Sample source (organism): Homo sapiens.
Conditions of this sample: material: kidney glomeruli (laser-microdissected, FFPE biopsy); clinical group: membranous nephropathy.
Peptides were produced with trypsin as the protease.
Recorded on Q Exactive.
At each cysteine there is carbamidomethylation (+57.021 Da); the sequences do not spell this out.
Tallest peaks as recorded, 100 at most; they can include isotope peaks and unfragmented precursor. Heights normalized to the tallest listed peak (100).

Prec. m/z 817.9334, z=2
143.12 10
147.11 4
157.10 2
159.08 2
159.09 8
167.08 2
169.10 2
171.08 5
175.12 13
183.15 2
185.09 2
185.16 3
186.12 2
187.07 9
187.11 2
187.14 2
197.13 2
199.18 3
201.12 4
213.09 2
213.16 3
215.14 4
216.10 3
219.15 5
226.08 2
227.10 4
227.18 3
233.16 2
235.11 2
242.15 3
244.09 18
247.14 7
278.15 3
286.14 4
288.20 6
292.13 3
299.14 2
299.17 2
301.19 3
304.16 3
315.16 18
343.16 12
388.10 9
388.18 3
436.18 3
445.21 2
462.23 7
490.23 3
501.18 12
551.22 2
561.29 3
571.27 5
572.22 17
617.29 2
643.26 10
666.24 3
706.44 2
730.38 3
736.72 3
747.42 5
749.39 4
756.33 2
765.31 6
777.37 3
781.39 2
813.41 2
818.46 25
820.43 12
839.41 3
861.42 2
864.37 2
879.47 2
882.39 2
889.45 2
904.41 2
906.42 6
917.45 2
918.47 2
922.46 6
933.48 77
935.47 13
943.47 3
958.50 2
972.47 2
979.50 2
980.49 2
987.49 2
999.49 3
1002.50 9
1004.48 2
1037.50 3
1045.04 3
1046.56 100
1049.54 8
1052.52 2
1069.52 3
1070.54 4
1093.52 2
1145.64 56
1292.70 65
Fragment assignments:
ion	m/z
y_1 +R	175.12
y_2 +I	288.20
y_6	747.42
y_8 +DA	933.48
y_9 +I	1046.56
y_10 +V	1145.64
y_11 +F	1292.70
b_2 +GE	187.07
b_3 +G	244.09
b_4 +V	343.16
b_5 +F	490.23
y_6-NH3	730.38
b_3-H2O	226.08
a_2	159.08
a_3	216.10
a_4	315.16
a_5	462.23
GV internal	157.10
VI-CO internal	185.16
VI internal	213.16
VF-CO internal	219.15
VF internal	247.14
EGV internal	286.14
GVF internal	304.16
Suggested sequence: GEGVFVIDATCVVIR (0.99)
Mods: only the fixed ones | Chemical formula: C72H119N19O22S | Theoretical neutral mass: 1633.8498 Da | Mass error: +1.5 ppm | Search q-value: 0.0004 | Protein: Dendrin (DDN, O94850) | Protein positions: 449-463 | Organism: Homo sapiens